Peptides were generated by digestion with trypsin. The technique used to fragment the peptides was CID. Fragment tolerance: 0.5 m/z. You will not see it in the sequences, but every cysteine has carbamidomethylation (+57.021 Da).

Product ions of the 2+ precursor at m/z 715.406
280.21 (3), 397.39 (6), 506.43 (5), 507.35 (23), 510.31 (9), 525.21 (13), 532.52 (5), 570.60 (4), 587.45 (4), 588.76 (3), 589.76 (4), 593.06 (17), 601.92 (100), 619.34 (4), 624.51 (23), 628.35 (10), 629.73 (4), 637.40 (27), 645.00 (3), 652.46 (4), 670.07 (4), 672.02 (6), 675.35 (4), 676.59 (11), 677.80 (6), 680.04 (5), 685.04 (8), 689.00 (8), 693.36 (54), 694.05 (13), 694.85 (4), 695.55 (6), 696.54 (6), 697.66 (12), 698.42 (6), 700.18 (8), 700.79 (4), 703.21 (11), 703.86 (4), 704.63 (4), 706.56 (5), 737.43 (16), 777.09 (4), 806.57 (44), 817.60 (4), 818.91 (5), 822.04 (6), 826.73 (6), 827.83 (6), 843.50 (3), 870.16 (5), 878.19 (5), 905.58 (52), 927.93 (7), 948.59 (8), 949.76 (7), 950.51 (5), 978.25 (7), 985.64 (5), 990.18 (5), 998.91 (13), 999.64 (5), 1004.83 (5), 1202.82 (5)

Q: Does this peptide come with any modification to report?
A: Yes, the following: carbamylation on the N-terminus.

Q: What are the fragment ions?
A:
693.36  y6
806.57  y7
905.58  y8
1202.82  y11
601.92  y11²⁺
637.40  y12²⁺
525.21  b5
624.51  b6
737.43  b7
675.35  y6-H2O
593.06  y11-H2O²⁺
628.35  y12-H2O²⁺
507.35  b5-H2O

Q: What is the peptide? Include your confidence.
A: (+43.01)-IAPTVVIPYNTAK
Posterior probability: 90%

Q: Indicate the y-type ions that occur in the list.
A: y6, y7, y8, y11 and y12.

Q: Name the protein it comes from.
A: Iron(3+)-hydroxamate-binding protein YxeB (yxeB, P54941), residues 129 to 141.

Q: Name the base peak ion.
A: m/z 601.92 is y11²⁺: the last 11 residues (PTVVIPYNTAK), charge 2+.

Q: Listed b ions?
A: b5, b6 and b7.